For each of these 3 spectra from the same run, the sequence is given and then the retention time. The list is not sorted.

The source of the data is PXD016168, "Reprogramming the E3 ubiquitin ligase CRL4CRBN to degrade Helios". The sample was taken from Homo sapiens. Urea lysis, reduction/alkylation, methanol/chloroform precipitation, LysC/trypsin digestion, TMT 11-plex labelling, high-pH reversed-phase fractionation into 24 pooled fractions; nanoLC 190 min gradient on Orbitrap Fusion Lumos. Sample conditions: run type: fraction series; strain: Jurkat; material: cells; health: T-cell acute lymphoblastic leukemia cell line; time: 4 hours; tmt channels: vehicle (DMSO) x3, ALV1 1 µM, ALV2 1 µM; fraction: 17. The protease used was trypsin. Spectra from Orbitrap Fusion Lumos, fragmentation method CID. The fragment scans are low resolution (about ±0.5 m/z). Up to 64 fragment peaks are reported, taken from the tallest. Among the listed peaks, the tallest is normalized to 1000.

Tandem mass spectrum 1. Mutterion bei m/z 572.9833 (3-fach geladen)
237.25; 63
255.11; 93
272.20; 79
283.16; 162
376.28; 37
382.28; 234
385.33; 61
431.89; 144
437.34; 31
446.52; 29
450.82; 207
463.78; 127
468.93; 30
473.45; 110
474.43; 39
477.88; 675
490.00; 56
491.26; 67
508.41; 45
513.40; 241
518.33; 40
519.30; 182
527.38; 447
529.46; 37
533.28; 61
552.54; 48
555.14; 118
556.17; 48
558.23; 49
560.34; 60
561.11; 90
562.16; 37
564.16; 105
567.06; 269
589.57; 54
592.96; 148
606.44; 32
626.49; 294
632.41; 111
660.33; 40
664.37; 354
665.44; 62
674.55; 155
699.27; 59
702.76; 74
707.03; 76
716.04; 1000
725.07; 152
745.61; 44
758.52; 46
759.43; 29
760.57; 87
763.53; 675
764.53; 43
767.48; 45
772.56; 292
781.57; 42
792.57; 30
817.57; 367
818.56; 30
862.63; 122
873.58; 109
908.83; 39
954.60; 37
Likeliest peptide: (+229.16)-VLFLDHVMYTIH [0.99]
Peak assignments:
237.25; 63 [unassigned]
255.11; 93 [unassigned]
272.20; 79 [unassigned]
283.16; 162 [unassigned]
376.28; 37 [unassigned]
382.28; 234 [y6++]
385.33; 61 [unassigned]
431.89; 144 [unassigned]
437.34; 31 [unassigned]
446.52; 29 [unassigned]
450.82; 207 [y7++]
463.78; 127 [y11+++]
468.93; 30 [unassigned]
473.45; 110 [unassigned]
474.43; 39 [unassigned]
477.88; 675 [b6++]
490.00; 56 [unassigned]
491.26; 67 [unassigned]
508.41; 45 [y8++]
513.40; 241 [unassigned]
518.33; 40 [unassigned]
519.30; 182 [unassigned]
527.38; 447 [b7++]
529.46; 37 [unassigned]
533.28; 61 [y4]
552.54; 48 [unassigned]
555.14; 118 [unassigned]
556.17; 48 [unassigned]
558.23; 49 [unassigned]
560.34; 60 [unassigned]
561.11; 90 [unassigned]
562.16; 37 [unassigned]
564.16; 105 [unassigned]
567.06; 269 [prec-H2O+++]
589.57; 54 [b3]
592.96; 148 [b8++]
606.44; 32 [unassigned]
626.49; 294 [unassigned]
632.41; 111 [unassigned]
660.33; 40 [unassigned]
664.37; 354 [y5]
665.44; 62 [y5 isotope]
674.55; 155 [b9++ or a4]
699.27; 59 [unassigned]
702.76; 74 [unassigned]
707.03; 76 [unassigned]
716.04; 1000 [b10-H2O++]
725.07; 152 [b10++]
745.61; 44 [unassigned]
758.52; 46 [unassigned]
759.43; 29 [unassigned]
760.57; 87 [unassigned]
763.53; 675 [y6]
764.53; 43 [y6 isotope]
767.48; 45 [unassigned]
772.56; 292 [b11-H2O++]
781.57; 42 [b11++]
792.57; 30 [unassigned]
817.57; 367 [b5]
818.56; 30 [b5 isotope]
862.63; 122 [unassigned]
873.58; 109 [unassigned]
908.83; 39 [unassigned]
954.60; 37 [b6]
RT: 181.2 min

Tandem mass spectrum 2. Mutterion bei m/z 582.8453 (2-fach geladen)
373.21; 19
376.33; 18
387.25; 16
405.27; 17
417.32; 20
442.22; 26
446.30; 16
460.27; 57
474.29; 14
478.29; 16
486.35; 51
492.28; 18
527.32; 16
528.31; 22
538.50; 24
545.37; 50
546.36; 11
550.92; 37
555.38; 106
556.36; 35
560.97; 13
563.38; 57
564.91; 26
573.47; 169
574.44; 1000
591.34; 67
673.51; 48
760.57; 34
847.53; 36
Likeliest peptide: FGISSVPTK(+229.16) [0.99]
Peak assignments:
373.21; 19 [unassigned]
376.33; 18 [y1]
387.25; 16 [unassigned]
405.27; 17 [b4]
417.32; 20 [unassigned]
442.22; 26 [unassigned]
446.30; 16 [unassigned]
460.27; 57 [y2-NH3]
474.29; 14 [b5-H2O]
478.29; 16 [unassigned]
486.35; 51 [unassigned]
492.28; 18 [b5]
527.32; 16 [unassigned]
528.31; 22 [unassigned]
538.50; 24 [unassigned]
545.37; 50 [unassigned]
546.36; 11 [unassigned]
550.92; 37 [unassigned]
555.38; 106 [unassigned]
556.36; 35 [unassigned]
560.97; 13 [unassigned]
563.38; 57 [a6]
564.91; 26 [unassigned]
573.47; 169 [unassigned]
574.44; 1000 [y3]
591.34; 67 [b6]
673.51; 48 [y4]
760.57; 34 [y5]
847.53; 36 [y6]
RT: 62.0 min

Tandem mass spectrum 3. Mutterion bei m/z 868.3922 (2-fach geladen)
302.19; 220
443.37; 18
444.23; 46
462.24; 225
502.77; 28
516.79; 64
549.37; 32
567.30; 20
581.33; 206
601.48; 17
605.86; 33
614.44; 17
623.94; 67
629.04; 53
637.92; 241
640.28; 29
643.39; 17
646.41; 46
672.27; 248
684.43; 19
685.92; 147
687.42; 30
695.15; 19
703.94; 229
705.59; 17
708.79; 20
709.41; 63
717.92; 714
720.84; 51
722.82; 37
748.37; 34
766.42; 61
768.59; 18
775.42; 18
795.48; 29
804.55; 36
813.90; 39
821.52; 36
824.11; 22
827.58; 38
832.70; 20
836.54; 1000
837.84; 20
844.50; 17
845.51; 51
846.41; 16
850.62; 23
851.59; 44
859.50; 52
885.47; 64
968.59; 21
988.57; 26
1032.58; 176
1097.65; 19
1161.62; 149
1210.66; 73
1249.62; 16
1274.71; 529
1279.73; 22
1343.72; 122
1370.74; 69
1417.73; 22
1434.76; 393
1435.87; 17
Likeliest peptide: (+229.16)-QENM(+15.99)HFEIC(+57.02)PW [0.99]
Peak assignments:
302.19; 220 [y2]
443.37; 18 [unassigned]
444.23; 46 [y3-H2O]
462.24; 225 [y3]
502.77; 28 [unassigned]
516.79; 64 [b6++]
549.37; 32 [unassigned]
567.30; 20 [unassigned]
581.33; 206 [b7++]
601.48; 17 [unassigned]
605.86; 33 [unassigned]
614.44; 17 [unassigned]
623.94; 67 [unassigned]
629.04; 53 [unassigned]
637.92; 241 [b8++]
640.28; 29 [unassigned]
643.39; 17 [unassigned]
646.41; 46 [unassigned]
672.27; 248 [unassigned]
684.43; 19 [unassigned]
685.92; 147 [unassigned]
687.42; 30 [unassigned]
695.15; 19 [unassigned]
703.94; 229 [unassigned]
705.59; 17 [unassigned]
708.79; 20 [unassigned]
709.41; 63 [unassigned]
717.92; 714 [b9++]
720.84; 51 [unassigned]
722.82; 37 [unassigned]
748.37; 34 [b4]
766.42; 61 [b10++]
768.59; 18 [unassigned]
775.42; 18 [unassigned]
795.48; 29 [unassigned]
804.55; 36 [unassigned]
813.90; 39 [unassigned]
821.52; 36 [unassigned]
824.11; 22 [unassigned]
827.58; 38 [unassigned]
832.70; 20 [unassigned]
836.54; 1000 [unassigned]
837.84; 20 [unassigned]
844.50; 17 [unassigned]
845.51; 51 [unassigned]
846.41; 16 [unassigned]
850.62; 23 [unassigned]
851.59; 44 [y6]
859.50; 52 [prec-H2O++]
885.47; 64 [b5]
968.59; 21 [unassigned]
988.57; 26 [y7]
1032.58; 176 [b6]
1097.65; 19 [unassigned]
1161.62; 149 [b7]
1210.66; 73 [unassigned]
1249.62; 16 [unassigned]
1274.71; 529 [b8]
1279.73; 22 [unassigned]
1343.72; 122 [unassigned]
1370.74; 69 [unassigned]
1417.73; 22 [b9-NH3]
1434.76; 393 [b9]
1435.87; 17 [b9 isotope]
RT: 119.4 min